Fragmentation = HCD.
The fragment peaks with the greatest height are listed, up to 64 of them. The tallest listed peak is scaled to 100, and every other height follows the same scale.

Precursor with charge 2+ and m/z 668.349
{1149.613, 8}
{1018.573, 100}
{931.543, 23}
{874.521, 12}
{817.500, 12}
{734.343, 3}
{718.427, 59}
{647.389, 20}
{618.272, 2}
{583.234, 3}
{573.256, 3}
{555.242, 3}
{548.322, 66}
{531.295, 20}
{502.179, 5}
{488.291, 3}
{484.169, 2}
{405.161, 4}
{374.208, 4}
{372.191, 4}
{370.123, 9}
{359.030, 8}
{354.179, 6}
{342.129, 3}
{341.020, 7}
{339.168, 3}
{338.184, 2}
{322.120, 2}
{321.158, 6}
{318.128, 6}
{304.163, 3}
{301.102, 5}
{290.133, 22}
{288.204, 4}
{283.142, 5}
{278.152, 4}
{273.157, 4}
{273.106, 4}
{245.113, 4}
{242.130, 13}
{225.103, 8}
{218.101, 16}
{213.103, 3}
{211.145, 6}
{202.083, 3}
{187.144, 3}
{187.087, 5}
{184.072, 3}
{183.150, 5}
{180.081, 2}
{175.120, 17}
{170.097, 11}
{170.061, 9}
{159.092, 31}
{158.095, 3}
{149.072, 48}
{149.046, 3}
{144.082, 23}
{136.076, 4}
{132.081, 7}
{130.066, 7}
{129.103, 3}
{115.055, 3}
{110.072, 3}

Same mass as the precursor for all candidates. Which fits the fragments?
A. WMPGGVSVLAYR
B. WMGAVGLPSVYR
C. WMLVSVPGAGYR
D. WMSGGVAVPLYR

D. How many b and y ions match? 5 for A, 5 for B, 5 for C and 13 for D.

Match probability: 99%
Fragment ions:
m/z 136.076: imm Y
m/z 158.095: y1-NH3
m/z 159.092: imm W
m/z 175.120: y1
m/z 183.150: int. PL-CO
m/z 184.072: int. SGG-H2O
m/z 202.083: int. SGG
m/z 211.145: int. PL
m/z 290.133: a2
m/z 318.128: b2
m/z 321.158: y2-NH3
m/z 338.184: y2
m/z 374.208: int. PLY
m/z 405.161: b3
m/z 531.295: y4-NH3
m/z 548.322: y4
m/z 618.272: b6
m/z 647.389: y5
m/z 718.427: y6
m/z 817.500: y7
m/z 874.521: y8
m/z 931.543: y9
m/z 1018.573: y10
m/z 1149.613: y11